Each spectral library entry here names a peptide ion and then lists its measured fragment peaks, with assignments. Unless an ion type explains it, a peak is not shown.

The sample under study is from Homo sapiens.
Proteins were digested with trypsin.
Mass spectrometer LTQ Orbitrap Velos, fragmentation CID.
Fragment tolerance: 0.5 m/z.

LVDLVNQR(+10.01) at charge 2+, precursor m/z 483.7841
[185.15,27] <y1 or a2>,[213.12,18] <b2>,[328.32,22] <b3>,[427.24,41] <y3>,[441.32,17] <b4>,
[526.20,40] <y4>,[540.29,14] <b5>,[639.48,21] <y5>,[640.42,9] <y5 iso1>,[754.40,100] <y6>,
[755.41,26] <y6 iso1>
ID confidence: 99%

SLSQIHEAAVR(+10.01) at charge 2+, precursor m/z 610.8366
[267.08,26] <y2-NH3>,[355.12,91] <y3>,[356.11,30] <y3 iso1>,[398.22,7] <b4-H2O>,[426.27,19] <y4>,
[458.34,15] <y8-H2O++>,[510.82,71] <y9++>,[555.25,33] <y5>,[556.19,9] <y5 iso1>,[558.31,27] <y10-H2O++>,
[567.42,11] <y10++>,[692.35,100] <y6>,[693.34,26] <y6 iso1>,[805.41,28] <y7>,[806.46,12] <y7 iso1>,
[933.44,8] <y8>,[1020.45,14] <y9>,[1021.51,9] <y9 iso1>
ID confidence: 99%